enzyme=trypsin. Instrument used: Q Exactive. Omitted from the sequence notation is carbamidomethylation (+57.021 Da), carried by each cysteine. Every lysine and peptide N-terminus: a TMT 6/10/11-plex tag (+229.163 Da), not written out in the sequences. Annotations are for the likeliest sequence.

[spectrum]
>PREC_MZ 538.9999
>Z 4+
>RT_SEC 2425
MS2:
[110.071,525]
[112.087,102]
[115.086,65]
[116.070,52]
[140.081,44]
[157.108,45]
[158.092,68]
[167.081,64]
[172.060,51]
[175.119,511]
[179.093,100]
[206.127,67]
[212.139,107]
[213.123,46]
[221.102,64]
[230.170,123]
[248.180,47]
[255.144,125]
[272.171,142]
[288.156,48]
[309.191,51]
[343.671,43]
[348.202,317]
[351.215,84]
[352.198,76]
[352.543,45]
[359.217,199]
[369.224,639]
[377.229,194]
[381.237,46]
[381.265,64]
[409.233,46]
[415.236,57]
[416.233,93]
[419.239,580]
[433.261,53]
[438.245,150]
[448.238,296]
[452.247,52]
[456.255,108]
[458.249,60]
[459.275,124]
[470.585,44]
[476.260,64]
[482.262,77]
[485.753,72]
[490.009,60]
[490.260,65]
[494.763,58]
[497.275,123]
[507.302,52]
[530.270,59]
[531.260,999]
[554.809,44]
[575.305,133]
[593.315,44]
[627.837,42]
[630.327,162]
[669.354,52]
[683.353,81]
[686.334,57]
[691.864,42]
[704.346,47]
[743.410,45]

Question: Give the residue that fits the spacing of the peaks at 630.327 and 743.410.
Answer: gap=113.083; residue=leucine or isoleucine (L/I); residue mass=113.084

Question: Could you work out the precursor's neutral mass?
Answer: The neutral mass is 2151.970 Da, from (m/z − 1.00728) × 4.

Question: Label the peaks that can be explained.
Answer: 110.071 = imm. H, 112.087 = imm. R-NH3, 157.108 = y1-H2O, 158.092 = y1-NH3, 175.119 = y1, 230.170 = cleaved tag, 255.144 = y2-NH3, 272.171 = y2, 288.156 = y5-H3PO4++, 351.215 = y3-H2O, 352.198 = y3-NH3, 352.543 = b7+++, 369.224 = y3, 416.233 = b2, 438.245 = y4-H3PO4, 531.260 = b3, 575.305 = y5-H3PO4, 630.327 = b4, 691.864 = b10-H3PO4++, 704.346 = y6-H3PO4, 743.410 = b5

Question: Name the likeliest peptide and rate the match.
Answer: EGDVLRRS[Phospho]EEHS[Phospho]PPR 99%

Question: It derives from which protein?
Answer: RNA-binding protein 12B (RBM12B, Q8IXT5), residues 243 to 257.

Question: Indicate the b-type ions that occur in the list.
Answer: b2, b3, b4, b5 and b7.

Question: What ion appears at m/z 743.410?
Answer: You are looking at b5 at m/z 743.410, which corresponds to the first 5 residues (EGDVL), charge 1+.